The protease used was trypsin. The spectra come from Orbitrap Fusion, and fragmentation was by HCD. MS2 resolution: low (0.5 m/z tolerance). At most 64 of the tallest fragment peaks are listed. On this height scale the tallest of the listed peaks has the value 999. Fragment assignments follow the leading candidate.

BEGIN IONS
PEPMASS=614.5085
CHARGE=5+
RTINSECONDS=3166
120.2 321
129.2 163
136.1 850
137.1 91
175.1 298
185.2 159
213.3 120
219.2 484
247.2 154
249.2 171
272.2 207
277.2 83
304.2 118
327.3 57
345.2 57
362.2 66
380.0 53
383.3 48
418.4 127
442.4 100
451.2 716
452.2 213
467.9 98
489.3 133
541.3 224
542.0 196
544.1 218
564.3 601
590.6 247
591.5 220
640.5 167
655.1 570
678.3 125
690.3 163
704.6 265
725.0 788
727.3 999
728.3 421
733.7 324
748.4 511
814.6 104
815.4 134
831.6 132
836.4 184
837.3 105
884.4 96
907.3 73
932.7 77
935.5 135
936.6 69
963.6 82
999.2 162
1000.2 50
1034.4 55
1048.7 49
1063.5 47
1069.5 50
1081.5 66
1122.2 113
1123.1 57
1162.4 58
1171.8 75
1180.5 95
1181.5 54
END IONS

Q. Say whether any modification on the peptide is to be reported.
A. No, none.

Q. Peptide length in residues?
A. A total of 26 residues.

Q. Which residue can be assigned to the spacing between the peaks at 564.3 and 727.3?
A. Between the peaks lies a gap of 163.0, matching tyrosine (Y), for which the residue mass is 163.1.

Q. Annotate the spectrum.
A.
y1 +R: 175.1
y2 +E: 304.2
y3 +F: 451.2
y4 +L: 564.3
y5 +Y: 727.3
y14^2+: 831.6
b2 +FV: 247.2
b3 +D: 362.2
b9: 1081.5
b9^2+: 541.3
b10 +V: 1180.5
b11^2+ +Q: 655.1
b12^2+ +V: 704.6
b16^2+: 932.7
b19^3+ +HGN: 725.0
b20^2+ +A: 1122.2
b20^3+: 748.4
b21^2+ +V: 1171.8
b7-17: 836.4
b9-18: 1063.5
a2: 219.2
Imm-F: 120.2
Imm-Y: 136.1
y3 iso1: 452.2
y5 iso1: 728.3
b7-17 iso1: 837.3
b10 iso1: 1181.5

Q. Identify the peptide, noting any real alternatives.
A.
1) FVDTPRHVEVQVFGDHHGNAVYLFER: 99%

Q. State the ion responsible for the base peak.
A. Identity of m/z 727.3: y5 - the last 5 residues (YLFER), charge 1+.

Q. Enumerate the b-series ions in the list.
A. b2, b3, b9, b10, b11, b12, b16, b19, b20 and b21.

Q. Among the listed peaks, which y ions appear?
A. y1, y2, y3, y4, y5 and y14.